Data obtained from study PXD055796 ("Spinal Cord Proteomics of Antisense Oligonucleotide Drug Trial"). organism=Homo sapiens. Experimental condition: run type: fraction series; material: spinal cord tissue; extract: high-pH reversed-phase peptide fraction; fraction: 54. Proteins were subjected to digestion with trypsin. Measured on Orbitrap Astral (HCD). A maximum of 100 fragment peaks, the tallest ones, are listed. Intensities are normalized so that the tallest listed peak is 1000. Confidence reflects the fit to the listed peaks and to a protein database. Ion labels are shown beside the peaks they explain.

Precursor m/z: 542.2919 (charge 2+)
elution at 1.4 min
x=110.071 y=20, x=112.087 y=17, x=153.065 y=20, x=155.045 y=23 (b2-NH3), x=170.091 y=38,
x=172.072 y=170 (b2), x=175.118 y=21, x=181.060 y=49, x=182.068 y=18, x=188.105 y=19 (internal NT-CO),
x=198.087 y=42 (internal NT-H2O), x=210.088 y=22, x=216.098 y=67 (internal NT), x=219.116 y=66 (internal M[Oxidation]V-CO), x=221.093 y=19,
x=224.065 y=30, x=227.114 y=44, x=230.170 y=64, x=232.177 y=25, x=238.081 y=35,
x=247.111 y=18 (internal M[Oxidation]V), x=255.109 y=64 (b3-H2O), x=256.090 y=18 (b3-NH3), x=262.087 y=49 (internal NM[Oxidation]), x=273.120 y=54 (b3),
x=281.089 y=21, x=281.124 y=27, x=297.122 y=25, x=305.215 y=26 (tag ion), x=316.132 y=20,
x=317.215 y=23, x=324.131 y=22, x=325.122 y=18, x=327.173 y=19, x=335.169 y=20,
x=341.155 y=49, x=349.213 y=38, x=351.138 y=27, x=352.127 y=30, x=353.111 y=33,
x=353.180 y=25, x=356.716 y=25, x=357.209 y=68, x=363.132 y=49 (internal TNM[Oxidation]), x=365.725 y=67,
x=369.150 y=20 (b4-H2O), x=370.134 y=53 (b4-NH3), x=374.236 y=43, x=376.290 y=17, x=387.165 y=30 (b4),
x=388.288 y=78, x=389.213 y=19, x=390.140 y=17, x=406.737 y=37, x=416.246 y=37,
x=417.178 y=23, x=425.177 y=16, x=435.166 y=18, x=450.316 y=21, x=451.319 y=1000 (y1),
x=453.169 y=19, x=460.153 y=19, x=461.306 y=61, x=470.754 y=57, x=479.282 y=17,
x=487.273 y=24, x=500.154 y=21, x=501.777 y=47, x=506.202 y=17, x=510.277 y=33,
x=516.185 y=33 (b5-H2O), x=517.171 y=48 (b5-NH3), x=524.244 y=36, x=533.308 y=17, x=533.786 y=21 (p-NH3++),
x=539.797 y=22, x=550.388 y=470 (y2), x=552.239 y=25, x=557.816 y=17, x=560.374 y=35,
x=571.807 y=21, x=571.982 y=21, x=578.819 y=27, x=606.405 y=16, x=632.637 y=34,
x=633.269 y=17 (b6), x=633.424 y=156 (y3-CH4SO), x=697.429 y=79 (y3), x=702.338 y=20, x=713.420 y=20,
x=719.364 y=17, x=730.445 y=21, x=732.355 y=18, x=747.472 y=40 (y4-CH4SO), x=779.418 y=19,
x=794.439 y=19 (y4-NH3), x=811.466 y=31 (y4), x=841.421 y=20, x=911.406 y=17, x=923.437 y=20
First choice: GNTNM[Oxidation]VK[TMTpro] (98%)
Precursor error: -2.1 ppm; Share of listed intensity explained: 57%; Bond coverage: 5 of 6; Source protein: Ankyrin-2 (ANK2, Q01484); Position in protein: 277-283; Neutral mass: 1082.569 Da; Stretches of unproven order: G1-N2